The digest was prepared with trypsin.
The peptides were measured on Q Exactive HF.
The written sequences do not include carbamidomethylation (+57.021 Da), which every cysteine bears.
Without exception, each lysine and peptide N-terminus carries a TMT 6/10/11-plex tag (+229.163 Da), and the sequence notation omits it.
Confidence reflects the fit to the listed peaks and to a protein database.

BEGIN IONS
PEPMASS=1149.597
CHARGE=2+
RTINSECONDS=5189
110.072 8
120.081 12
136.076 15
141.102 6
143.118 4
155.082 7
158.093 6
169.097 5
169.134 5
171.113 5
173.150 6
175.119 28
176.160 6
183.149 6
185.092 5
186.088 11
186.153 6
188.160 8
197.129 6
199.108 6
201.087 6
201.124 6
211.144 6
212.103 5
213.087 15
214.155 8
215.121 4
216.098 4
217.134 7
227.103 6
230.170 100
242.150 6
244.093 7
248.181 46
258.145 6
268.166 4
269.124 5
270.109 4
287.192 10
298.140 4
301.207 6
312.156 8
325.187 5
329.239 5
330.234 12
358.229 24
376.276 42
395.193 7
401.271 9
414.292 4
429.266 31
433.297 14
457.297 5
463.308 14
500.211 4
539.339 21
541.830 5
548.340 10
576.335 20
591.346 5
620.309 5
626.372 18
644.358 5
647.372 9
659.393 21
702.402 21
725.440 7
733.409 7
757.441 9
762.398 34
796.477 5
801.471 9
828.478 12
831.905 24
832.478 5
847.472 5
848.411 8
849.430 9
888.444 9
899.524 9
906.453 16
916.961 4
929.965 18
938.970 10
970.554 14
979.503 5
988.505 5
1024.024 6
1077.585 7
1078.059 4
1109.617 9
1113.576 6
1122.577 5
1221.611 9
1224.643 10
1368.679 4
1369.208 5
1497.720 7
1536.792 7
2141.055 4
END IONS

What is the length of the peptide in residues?
The peptide is 17 residues long.

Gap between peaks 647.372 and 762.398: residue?
Observed difference: 115.026. Matching residue: aspartate (D). Residue mass: 115.027.

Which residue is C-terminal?
Lysine, K.

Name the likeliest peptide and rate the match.
GAAFADSGPFAFEVYYK
Reliability: 0.99

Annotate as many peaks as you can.
immonium F = 120.081, immonium Y = 136.076, cleaved tag = 230.170, b1 = 287.192, a2 = 330.234, b2 = 358.229, y1 = 376.276, a3 = 401.271, b3 = 429.266, y2 = 539.339, a4 = 548.340, b4 = 576.335, b5 = 647.372, y3 = 702.402, b6 = 762.398, y4 = 801.471, b7 = 849.430, b8-18 = 888.444, b8 = 906.453, y6 = 1077.585, b11 = 1221.611, b12 = 1368.679, b13 = 1497.720, y11 = 1536.792